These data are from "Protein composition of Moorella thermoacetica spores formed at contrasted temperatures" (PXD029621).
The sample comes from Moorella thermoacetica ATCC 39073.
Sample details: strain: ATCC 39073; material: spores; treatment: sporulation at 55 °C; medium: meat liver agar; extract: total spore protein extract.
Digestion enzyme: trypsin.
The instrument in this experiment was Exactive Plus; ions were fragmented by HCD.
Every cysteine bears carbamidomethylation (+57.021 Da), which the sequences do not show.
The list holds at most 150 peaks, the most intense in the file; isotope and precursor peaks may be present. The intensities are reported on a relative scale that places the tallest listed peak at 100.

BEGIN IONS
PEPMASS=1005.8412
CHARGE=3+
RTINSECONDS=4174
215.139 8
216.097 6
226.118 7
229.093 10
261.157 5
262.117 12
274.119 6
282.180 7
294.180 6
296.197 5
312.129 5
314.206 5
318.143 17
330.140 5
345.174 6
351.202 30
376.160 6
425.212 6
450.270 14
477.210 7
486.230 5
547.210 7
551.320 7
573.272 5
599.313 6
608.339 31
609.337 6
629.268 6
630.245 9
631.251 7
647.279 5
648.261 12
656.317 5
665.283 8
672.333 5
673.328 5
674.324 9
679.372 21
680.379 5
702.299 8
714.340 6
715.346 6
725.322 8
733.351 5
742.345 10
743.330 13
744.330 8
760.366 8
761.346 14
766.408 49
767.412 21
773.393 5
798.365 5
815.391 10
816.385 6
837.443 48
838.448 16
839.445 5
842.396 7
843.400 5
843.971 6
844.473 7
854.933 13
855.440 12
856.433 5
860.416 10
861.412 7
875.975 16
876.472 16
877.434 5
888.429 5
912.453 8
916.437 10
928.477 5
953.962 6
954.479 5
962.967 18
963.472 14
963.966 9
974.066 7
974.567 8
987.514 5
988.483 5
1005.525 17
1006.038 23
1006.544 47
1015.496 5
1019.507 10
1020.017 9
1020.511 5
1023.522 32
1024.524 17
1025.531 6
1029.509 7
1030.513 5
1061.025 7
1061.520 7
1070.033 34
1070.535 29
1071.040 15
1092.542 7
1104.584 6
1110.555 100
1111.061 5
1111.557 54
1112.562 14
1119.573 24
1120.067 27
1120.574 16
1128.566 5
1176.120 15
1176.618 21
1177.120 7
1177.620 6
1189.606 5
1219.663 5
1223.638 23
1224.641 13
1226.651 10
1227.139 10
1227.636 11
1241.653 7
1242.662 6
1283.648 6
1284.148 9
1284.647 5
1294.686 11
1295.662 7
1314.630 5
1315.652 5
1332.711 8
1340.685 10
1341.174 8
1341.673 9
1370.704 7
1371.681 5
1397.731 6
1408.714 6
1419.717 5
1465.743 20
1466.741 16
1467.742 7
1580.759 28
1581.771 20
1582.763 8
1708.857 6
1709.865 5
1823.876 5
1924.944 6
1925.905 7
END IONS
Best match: STFNNTLVTITDKN(+0.98)GNAISWASAGTVGFK
Reliability: very strong, 98%
Formula: C133H207N35O45
Theoretical neutral mass: 3014.4985 Da
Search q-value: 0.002
Taxon: Moorella thermoacetica
Residues whose order the peaks leave open: S1-F3, F28-K29
Fragment ions: 294.180 y2, 351.202 y3, 450.270 y4, 551.320 y5, 608.339 y6, 679.372 y7, 766.408 y8, 837.443 y9, 1023.522 y10, 1110.555 y11, 1223.638 y12, 1294.686 y13, 1408.714 y14, 1465.743 y15, 1580.759 y16, 1708.857 y17, 854.933 y17++, 1823.876 y18, 912.453 y18++, 1924.944 y19, 962.967 y19++, 1019.507 y20++, 1070.033 y21++, 1119.573 y22++, 1176.120 y23++, 1226.651 y24++, 1283.648 y25++, 1340.685 y26++, 665.283 b6, 877.434 b8, 1092.542 y11-H2O, 953.962 y19-H2O++, 1061.025 y21-H2O++, 318.143 b3-H2O, 547.210 b5-NH3, 647.279 b6-H2O, 648.261 b6-NH3, 760.366 b7-H2O, 761.346 b7-NH3, 860.416 b8-NH3, 888.429 b17-NH3++, 988.483 b19-NH3++, 215.139 int(TL), 216.097 int(NT), 229.093 int(NN), 262.117 int(FN), 274.119 int(SW), 296.197 int(TLV-H2O), 312.129 int(NNT-H2O), 314.206 int(TLV), 330.140 int(NNT), 345.174 int(TDK), 376.160 int(FNN), 477.210 int(TFNN), 609.337 y6 isotope, 680.379 y7 isotope, 767.412 y8 isotope, 838.448 y9 isotope, 839.445 y9 2nd isotope, 855.440 y17++ isotope, 861.412 b8-NH3 isotope, 963.472 y19++ isotope, 963.966 y19++ 2nd isotope, 1020.017 y20++ isotope, 1020.511 y20++ 2nd isotope, 1024.524 y10 isotope, 1025.531 y10 2nd isotope, 1061.520 y21-H2O++ isotope, 1070.535 y21++ isotope, 1071.040 y21++ 2nd isotope, 1111.557 y11 isotope, 1112.562 y11 2nd isotope, 1120.067 y22++ isotope, 1120.574 y22++ 2nd isotope, 1176.618 y23++ isotope, 1177.120 y23++ 2nd isotope, 1177.620 y23++ 3rd isotope, 1224.641 y12 isotope, 1284.148 y25++ isotope, 1284.647 y25++ 2nd isotope, 1466.741 y15 isotope, 1467.742 y15 2nd isotope, 1581.771 y16 isotope, 1582.763 y16 2nd isotope, 1709.865 y17 isotope